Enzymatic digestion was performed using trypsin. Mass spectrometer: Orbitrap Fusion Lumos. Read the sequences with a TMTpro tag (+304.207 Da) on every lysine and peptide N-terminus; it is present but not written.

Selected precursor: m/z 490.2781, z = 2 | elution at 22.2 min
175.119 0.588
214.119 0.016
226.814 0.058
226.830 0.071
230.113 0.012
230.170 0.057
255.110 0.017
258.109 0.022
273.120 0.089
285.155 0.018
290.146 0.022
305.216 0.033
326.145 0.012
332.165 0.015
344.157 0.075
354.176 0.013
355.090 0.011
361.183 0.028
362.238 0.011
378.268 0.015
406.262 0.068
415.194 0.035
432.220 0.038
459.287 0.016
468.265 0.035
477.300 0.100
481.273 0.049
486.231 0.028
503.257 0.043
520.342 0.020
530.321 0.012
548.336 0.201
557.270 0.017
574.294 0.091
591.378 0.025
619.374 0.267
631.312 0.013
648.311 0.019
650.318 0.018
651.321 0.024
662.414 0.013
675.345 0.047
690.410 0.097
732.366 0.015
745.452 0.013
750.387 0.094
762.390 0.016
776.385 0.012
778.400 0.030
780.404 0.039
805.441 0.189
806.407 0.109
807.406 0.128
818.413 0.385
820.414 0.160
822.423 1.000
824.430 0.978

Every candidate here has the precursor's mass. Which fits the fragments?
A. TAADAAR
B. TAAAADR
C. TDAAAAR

Candidate B.

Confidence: 0.99
Annotation: y(1) 175.119 | int. AAA 214.119 | int. AAD 258.109 | y(2)-NH3 273.120 | int. AAAA 285.155 | y(2) 290.146 | whole tag 305.216 | y(3)-NH3 344.157 | y(3) 361.183 | a(1) 378.268 | b(1) 406.262 | y(4)-NH3 415.194 | y(4) 432.220 | b(2)-H2O 459.287 | b(2) 477.300 | precursor-H2O^2 481.273 | y(5)-NH3 486.231 | y(5) 503.257 | a(3) 520.342 | b(3)-H2O 530.321 | b(3) 548.336 | y(6)-NH3 557.270 | y(6) 574.294 | a(4) 591.378 | b(4) 619.374 | a(5) 662.414 | b(5) 690.410 | b(6) 805.441